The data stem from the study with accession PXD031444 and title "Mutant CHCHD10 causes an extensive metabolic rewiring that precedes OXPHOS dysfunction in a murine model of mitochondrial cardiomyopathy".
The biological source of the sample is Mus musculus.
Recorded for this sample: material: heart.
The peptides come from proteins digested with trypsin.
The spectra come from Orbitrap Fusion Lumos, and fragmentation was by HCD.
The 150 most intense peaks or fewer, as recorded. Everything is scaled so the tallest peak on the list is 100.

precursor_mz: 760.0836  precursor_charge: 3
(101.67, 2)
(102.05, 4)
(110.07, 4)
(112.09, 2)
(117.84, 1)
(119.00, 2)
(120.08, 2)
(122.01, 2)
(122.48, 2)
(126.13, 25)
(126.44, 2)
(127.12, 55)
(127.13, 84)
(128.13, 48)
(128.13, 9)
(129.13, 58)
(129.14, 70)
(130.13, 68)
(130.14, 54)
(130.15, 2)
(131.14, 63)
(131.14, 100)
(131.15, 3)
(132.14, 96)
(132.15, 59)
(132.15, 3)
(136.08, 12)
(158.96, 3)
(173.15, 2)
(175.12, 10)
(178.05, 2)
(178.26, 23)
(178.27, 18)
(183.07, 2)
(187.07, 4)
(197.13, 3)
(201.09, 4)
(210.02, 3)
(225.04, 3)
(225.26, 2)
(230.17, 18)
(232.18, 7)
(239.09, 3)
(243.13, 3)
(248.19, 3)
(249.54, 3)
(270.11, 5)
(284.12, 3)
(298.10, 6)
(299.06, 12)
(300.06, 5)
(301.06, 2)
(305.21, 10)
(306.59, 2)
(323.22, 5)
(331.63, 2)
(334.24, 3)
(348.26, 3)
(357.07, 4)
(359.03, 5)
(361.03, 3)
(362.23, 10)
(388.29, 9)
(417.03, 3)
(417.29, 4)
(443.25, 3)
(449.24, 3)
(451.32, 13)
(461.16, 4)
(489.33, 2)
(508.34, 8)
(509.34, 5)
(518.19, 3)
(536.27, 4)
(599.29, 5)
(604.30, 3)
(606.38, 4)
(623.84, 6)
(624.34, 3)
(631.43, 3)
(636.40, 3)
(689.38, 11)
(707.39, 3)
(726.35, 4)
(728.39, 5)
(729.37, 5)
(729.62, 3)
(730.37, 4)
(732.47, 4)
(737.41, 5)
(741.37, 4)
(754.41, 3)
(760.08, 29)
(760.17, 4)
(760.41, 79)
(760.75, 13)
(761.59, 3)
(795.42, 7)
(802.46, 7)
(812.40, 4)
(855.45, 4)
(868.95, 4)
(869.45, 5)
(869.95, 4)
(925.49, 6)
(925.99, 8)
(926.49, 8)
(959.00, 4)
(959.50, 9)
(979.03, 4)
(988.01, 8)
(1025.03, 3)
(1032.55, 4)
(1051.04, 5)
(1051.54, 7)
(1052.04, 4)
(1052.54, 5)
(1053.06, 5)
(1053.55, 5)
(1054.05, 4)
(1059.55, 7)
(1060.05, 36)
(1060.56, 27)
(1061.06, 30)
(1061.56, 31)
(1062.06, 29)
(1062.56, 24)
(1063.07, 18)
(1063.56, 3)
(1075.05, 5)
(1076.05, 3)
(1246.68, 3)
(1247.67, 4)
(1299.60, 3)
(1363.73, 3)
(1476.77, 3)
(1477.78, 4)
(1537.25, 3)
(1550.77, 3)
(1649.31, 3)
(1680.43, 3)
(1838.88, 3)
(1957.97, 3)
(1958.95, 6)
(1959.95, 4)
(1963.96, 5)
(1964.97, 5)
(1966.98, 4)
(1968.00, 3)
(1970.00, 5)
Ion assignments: 102.05 imm E, 112.09 imm R-NH3, 120.08 imm F, 126.13 tag reporter, 127.12 tag reporter, 127.13 tag reporter, 128.13 tag reporter, 128.13 tag reporter, 129.13 tag reporter, 129.14 tag reporter, 130.13 tag reporter, 130.14 tag reporter, 130.15 tag reporter, 131.14 tag reporter, 131.14 tag reporter, 131.15 tag reporter, 132.14 tag reporter, 132.15 tag reporter, 132.15 tag reporter, 136.08 imm Y, 175.12 y1, 305.21 whole tag, 334.24 a1, 362.23 b1, 599.29 y4, 623.84 y7++, 624.34 y7++ M+1, 689.38 b4, 754.41 parent-NH3+++, 760.08 parent+++, 795.42 y10++, 802.46 b5, 959.00 y13++, 959.50 y13++ M+1, 979.03 b12++, 1032.55 b7, 1246.68 y7, 1476.77 y9, 1477.78 y9 M+1
Assignment: (tmtpro)-GPTELTESQK(tmtpro)YNFR, 0.99
Elemental formula: C89[13C]14H162N22[15N]4O31
Theoretical neutral mass: 2277.2250 Da
Error: +1.7 ppm
Bonds covered: 7 of 13
From protein: Titin (Ttn, A2ASS6)
Residues: 9757-9770
Observed mass: 2277.229 Da
Order not fixed by the main ion series: P2-E4, T6-E7, S8-K10, Y11-N12